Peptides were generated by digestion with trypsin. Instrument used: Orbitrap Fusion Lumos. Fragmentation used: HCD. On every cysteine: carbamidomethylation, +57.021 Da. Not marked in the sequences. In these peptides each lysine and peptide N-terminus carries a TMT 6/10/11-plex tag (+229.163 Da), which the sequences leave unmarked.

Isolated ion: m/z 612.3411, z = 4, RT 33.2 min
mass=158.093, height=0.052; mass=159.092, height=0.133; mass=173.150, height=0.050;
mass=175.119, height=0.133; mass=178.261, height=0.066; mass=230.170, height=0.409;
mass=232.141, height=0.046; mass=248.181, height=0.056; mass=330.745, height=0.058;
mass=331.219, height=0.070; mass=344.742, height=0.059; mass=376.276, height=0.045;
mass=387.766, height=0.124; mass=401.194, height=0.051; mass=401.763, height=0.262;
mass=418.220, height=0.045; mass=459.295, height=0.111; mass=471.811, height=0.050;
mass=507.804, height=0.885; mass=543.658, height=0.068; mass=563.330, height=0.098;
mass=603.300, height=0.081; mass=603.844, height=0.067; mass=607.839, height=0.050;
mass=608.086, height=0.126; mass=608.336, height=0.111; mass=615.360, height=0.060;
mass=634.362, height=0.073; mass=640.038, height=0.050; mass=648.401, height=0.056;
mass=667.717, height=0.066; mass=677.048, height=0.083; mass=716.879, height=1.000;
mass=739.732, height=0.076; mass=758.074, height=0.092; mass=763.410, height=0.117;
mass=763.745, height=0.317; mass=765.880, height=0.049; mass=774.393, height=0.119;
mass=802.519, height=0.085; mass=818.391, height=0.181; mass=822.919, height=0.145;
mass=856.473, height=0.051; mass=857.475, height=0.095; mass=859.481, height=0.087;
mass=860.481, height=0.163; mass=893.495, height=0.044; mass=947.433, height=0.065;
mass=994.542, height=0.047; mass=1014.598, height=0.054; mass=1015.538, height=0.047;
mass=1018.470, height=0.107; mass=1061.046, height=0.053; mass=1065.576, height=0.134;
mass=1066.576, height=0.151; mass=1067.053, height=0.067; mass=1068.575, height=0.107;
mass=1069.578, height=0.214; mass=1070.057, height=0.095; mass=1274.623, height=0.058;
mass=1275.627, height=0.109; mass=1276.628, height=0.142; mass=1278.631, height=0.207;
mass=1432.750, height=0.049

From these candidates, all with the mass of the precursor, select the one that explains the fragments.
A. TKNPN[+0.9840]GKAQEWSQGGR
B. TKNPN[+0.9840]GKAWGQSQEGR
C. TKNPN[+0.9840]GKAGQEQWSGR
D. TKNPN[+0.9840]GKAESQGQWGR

Answer D: TKNPN[+0.9840]GKAESQGQWGR.

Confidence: 0.99
Identified fragments: y1-NH3 (158.093) | imm W (159.092) | y1 (175.119) | intact tag (230.170) | y2 (232.141) | b1 (331.219) | b2++ (344.742) | y3-NH3 (401.194) | b3++ (401.763) | y3 (418.220) | b5++ (507.804) | b9+++ (543.658) | y5 (603.300) | parent-H2O++++ (607.839) | parent-NH3++++ (608.086) | parent-NH3++++ isotope (608.336) | b11+++ (615.360) | b12+++ (634.362) | b13+++ (677.048) | y11++ (716.879) | y12-NH3++ (765.880) | y12++ (774.393) | b3 (802.519) | y7 (818.391) | y13++ (822.919) | y8 (947.433) | b5 (1014.598) | y9 (1018.470) | y11 (1432.750)